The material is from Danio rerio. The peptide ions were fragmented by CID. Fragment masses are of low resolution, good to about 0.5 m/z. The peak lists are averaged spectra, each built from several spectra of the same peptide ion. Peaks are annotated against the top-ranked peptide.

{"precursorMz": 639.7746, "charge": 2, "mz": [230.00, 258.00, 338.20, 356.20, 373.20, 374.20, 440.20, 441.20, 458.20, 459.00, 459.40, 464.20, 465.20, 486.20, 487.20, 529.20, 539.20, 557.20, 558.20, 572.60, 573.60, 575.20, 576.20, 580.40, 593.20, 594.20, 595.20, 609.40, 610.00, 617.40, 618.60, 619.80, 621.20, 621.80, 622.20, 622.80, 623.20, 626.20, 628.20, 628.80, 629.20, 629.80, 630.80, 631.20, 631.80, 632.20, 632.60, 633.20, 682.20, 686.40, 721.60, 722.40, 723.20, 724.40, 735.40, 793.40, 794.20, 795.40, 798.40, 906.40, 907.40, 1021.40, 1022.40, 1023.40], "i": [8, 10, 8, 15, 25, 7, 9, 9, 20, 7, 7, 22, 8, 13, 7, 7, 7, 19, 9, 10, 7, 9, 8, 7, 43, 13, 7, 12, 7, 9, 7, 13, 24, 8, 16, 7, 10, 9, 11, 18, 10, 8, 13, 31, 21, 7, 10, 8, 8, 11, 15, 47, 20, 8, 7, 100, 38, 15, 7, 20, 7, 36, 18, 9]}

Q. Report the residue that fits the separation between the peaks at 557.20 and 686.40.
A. Observed 129.20, residue mass 129.04, matched to glutamate (E).

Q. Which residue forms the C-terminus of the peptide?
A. Arginine, symbol R.

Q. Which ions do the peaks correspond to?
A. y3 at 464.20, y4 at 593.20, y5 at 722.40, y6 at 793.40, y7 at 906.40, y8 at 1021.40, b2 at 258.00, b3 at 373.20, b4 at 486.20, b5 at 557.20, b6 at 686.40, y4-H2O at 575.20, b5-H2O at 539.20, a2 at 230.00, a4 at 458.20, a5 at 529.20, parent-H2O 2+ at 631.20, b3 iso1 at 374.20, y3 iso1 at 465.20, b5 iso1 at 558.20, y4 iso1 at 594.20, y7 iso1 at 907.40, y8 iso1 at 1022.40

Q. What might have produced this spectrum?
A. WADIAEEC[Carbamidomethyl]ER 0.99

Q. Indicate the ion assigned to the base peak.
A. m/z 793.40: y6, the last 6 residues (AEECER), charge 1+.

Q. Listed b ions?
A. b2, b3, b4, b5 and b6.

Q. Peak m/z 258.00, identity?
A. The peak at m/z 258.00 is the ion b2, which here means the first 2 residues (WA), charge 1+.